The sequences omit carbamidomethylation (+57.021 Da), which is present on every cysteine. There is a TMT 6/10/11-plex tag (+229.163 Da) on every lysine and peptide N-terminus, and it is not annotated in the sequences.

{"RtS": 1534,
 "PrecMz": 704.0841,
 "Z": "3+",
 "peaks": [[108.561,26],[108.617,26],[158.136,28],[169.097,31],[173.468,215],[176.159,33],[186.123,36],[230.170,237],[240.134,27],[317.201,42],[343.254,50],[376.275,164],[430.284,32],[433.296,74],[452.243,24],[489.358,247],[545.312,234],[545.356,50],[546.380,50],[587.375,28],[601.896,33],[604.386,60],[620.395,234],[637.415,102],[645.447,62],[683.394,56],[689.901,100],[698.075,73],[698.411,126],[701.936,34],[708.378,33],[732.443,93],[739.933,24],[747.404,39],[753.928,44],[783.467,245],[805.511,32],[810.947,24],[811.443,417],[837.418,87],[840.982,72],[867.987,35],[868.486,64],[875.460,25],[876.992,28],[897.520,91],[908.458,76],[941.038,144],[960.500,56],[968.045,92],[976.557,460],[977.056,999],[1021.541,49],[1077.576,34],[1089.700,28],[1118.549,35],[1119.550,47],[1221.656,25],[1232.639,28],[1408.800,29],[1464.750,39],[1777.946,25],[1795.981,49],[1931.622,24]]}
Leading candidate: SLDYEALKQDIK
ID confidence: confident
PTMs: only the fixed ones | Monoisotopic mass: 2109.2290 Da | Explained intensity: 47% | Bonds covered: 11 of 11 | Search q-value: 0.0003 | Source protein: Catalase-peroxidase (katG, G0SFS6) | Protein positions: 53-64 | Species: Chaetomium thermophilum
Ions assigned: 376.28 -> y1, 489.36 -> y2, 604.39 -> y3, 732.44 -> y4, 1089.70 -> y5, 545.36 -> y5(2+), 601.90 -> y6(2+), 637.42 -> y7(2+), 701.94 -> y8(2+), 783.47 -> y9(2+), 840.98 -> y10(2+), 897.52 -> y11(2+), 317.20 -> b1, 430.28 -> b2, 545.31 -> b3, 708.38 -> b4, 837.42 -> b5, 908.46 -> b6, 1021.54 -> b7, 689.90 -> b8(2+), 753.93 -> b9(2+), 811.44 -> b10(2+), 867.99 -> b11(2+), 698.08 -> precursor-H2O(3+), 698.41 -> precursor-NH3(3+), 230.17 -> tag ion, 868.49 -> b11(2+) iso1

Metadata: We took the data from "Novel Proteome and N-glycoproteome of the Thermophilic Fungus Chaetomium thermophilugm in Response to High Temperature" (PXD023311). The sample was taken from Thermochaetoides thermophila. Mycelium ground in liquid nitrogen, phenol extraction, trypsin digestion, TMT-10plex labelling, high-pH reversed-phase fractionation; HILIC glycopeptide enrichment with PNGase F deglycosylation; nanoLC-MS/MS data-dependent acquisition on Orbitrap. Sample conditions: strain: CGMCC 3.17990; material: mycelium; medium: CCM medium; time: 3 days growth; temperature: 30, 50 and 55 °C mixed in one TMT set; fraction: 4. Digestion was done with trypsin. Instrument used: Q Exactive Plus. Fragmentation used: HCD.